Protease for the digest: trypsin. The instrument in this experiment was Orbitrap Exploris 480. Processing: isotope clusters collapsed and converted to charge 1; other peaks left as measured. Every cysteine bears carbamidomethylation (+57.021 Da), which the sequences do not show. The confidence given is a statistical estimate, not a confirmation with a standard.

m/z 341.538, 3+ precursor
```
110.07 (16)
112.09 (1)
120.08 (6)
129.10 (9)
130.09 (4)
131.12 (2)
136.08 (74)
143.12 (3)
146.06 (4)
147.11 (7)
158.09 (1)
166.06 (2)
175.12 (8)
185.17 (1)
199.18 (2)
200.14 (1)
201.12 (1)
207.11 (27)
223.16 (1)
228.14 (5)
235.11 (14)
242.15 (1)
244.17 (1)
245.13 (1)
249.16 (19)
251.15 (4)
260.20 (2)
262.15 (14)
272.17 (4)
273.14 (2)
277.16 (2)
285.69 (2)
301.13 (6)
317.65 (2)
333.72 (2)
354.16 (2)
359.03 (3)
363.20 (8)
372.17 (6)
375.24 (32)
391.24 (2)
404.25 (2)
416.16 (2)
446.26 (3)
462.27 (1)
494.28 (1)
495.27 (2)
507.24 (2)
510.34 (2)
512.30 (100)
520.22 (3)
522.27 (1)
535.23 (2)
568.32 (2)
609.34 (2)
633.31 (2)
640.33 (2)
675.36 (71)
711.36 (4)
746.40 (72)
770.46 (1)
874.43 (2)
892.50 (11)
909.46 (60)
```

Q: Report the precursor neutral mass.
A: Using (m/z − 1.00728) × 3, the mass is 1021.592 Da.

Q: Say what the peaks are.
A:
m/z 147.11: y1
m/z 260.20: y2
m/z 510.34: y4
m/z 333.72: y6 2+
m/z 391.24: y7 2+
m/z 242.15: b2
m/z 129.10: y1-H2O
m/z 130.09: y1-NH3
m/z 892.50: y8-NH3
m/z 446.26: y8-H2O 2+
m/z 633.31: b6-NH3
m/z 110.07: immonium H

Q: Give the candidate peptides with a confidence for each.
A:
* LQDGVHIIK (98%)

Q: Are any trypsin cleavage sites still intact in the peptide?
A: Missed cleavages: none.